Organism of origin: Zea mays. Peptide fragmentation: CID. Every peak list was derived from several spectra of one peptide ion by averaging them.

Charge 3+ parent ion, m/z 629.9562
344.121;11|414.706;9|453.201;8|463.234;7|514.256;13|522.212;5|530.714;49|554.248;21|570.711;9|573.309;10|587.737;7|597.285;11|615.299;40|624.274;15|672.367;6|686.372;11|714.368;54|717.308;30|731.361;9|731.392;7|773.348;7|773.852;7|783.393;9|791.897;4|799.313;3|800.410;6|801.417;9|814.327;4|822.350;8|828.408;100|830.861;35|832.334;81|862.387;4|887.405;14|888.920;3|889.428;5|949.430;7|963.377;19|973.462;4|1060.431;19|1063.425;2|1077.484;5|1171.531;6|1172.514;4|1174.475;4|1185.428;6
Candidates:
1) DRIETVNPMDYTYDR (confidence 99%)
Modifications: none
Calculated mass: 1886.8469 Da
Explained intensity: 75%
Residues the ladder does not order: D1-E4, Y13-R15
Ions assigned:
- internal-PMD, 344.121
- b7^2, 414.706
- y3, 453.201
- b8^2, 463.234
- b4, 514.256
- y8^2, 530.714
- y4, 554.248
- y9^2, 587.737
- b5-H2O, 597.285
- b5, 615.299
- p-NH3^3, 624.274
- a6, 686.372
- b6, 714.368
- y5, 717.308
- a7, 800.410
- y6-H2O, 814.327
- b7, 828.408
- y6, 832.334
- y7, 963.377
- y8, 1060.431
- b10, 1171.531
- b10 isotope, 1172.514
- y9, 1174.475